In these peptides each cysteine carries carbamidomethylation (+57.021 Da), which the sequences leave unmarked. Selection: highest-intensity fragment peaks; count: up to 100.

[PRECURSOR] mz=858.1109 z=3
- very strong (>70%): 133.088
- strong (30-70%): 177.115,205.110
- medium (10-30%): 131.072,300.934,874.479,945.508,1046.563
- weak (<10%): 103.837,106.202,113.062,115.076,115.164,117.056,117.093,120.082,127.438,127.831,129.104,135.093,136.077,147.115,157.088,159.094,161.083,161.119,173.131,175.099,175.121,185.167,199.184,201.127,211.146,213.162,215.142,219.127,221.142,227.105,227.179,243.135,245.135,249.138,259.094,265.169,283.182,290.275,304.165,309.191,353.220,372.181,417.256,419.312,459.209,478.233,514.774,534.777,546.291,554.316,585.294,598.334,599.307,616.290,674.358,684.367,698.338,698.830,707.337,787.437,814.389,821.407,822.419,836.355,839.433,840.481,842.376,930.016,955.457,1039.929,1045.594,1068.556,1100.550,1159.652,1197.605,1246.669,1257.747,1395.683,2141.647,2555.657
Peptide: WGKEDPEILEESLTASLQEIER (0.99)
Modifications: none
Formula: C112H178N28O41
Calculated monoisotopic mass: 2571.2704 Da
Matched intensity: 27%
Bond coverage: 16 of 21
Protein: Signal transduction histidine-protein kinase ArlS (RAK27_06565, A0AAW9JXS8)
Protein's organism: Carnobacterium maltaromaticum
Peak annotations: 159.094 is imm W | 175.121 is y1+ | 304.165 is y2+ | 372.181 is internal-LEE | 417.256 is y3+ | 459.209 is internal-LEES | 478.233 is b8++ | 514.774 is y9-H2O++ | 534.777 is b9++ | 546.291 is y4+ | 599.307 is b10++ | 616.290 is b5+ | 674.358 is y5+ | 698.338 is b12-H2O++ | 698.830 is b12-NH3++ | 707.337 is b12++ | 787.437 is y6+ | 814.389 is b14++ | 842.376 is b7+ | 874.479 is y7+ | 945.508 is y8+ | 955.457 is b8+ | 1046.563 is y9+ | 1068.556 is b9+ | 1159.652 is y10+ | 1197.605 is b10+ | 1246.669 is y11+ | 1395.683 is b12-H2O+

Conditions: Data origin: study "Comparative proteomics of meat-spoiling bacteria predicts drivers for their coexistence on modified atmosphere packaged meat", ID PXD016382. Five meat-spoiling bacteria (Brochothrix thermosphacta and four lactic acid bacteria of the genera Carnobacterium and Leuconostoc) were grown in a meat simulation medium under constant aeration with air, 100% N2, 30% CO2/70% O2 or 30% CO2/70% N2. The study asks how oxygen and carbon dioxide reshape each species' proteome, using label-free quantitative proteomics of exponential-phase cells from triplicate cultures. Sample details: material: bacterial cells; medium: meat simulation medium; time: exponential growth phase. Protease for the digest: trypsin. MS instrument: Q Exactive HF-X | fragmentation: HCD.